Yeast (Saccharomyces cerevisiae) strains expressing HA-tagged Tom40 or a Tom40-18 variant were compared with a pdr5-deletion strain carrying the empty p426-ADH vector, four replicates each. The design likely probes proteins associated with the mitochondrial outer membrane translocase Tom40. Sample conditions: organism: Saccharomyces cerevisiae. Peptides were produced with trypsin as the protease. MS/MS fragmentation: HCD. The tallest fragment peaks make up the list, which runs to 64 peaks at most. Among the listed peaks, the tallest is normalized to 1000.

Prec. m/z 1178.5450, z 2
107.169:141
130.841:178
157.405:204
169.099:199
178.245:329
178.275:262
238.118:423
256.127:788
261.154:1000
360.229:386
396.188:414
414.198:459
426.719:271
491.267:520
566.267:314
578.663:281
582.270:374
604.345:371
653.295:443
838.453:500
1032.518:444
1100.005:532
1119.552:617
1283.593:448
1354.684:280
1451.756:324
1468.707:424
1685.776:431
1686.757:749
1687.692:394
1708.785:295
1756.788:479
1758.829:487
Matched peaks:
261.154: y2
360.229: y3
491.267: y4
604.345: y5
838.453: y7
1032.518: y9
1119.552: y10
1685.776: y15
1756.788: y16
256.127: b3
414.198: b5
238.118: b3-H2O
396.188: b5-H2O
582.270: b6-H2O
653.295: b7-H2O
Match: GTPASWASMNAYSGHSFIMVNK
Conf.: 99%
PTMs: none
Theoretical neutral mass: 2355.0776 Da
Precursor error: -0.9 ppm
Intensity explained: 56%
Residues whose order the peaks leave open: G1-P3, A4-S5, S8-Y12, G14-H15, S16-F17, N21-K22